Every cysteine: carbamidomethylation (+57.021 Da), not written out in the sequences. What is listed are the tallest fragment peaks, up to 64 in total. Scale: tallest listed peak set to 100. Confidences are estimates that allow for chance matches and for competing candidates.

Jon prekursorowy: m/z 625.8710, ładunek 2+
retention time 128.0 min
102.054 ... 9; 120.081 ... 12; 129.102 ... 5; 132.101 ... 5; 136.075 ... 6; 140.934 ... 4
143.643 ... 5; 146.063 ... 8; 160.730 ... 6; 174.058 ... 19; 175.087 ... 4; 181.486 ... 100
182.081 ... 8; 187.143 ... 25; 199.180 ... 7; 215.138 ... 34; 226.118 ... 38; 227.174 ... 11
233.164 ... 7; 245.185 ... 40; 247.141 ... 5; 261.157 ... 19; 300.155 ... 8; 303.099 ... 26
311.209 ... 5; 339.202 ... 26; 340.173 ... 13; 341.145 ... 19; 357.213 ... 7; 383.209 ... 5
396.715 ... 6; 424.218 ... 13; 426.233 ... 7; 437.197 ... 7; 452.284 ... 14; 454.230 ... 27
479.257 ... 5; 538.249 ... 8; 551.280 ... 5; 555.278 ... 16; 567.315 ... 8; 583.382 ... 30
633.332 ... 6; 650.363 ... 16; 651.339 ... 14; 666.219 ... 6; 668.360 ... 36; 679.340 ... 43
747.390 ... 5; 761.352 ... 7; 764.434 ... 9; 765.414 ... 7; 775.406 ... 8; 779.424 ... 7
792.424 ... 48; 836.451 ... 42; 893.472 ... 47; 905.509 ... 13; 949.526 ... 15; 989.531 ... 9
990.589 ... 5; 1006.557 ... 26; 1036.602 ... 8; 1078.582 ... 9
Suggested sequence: ITPENLPQILL
P(correct): 99%
PTMs: none
Chemical formula: C58H99N13O17
Theoretical neutral mass: 1249.7282 Da
Intensity explained: 45%
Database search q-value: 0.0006
Protein: Matrin-3 (MATR3, P43243)
Taxon: Homo sapiens
Neutral mass: 1249.727 Da
Termini: one end was not made by the enzyme
Residues the ladder does not order: I1-T2, P3-N5
Labelled peaks:
y1 +L	132.101
y2 +L	245.185
y5 +PQI	583.382
y9	1036.602
b2 +IT	215.138
b5 +PEN	555.278
b6 +L	668.360
b7 +P	765.414
b8 +Q	893.472
b9 +I	1006.557
y2-H2O	227.174
b5-NH3	538.249
b6-NH3	651.339
b9-NH3	989.531
a2	187.143
internal LPQ	339.202
internal PEN	341.145
internal LPQI	452.284
internal PENL	454.230
internal PENLP	551.280
internal PENLPQ	679.340
E immonium	102.054

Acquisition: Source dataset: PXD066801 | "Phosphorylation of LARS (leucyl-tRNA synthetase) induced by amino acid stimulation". Sample organism: Homo sapiens. Recorded for this sample: strain: HEK293T; material: cells; genotype: overexpression of FLAG-tagged LARS; extract: anti-FLAG affinity purification, in-gel digest of LARS band. Proteins were digested with trypsin. Run on Orbitrap Eclipse.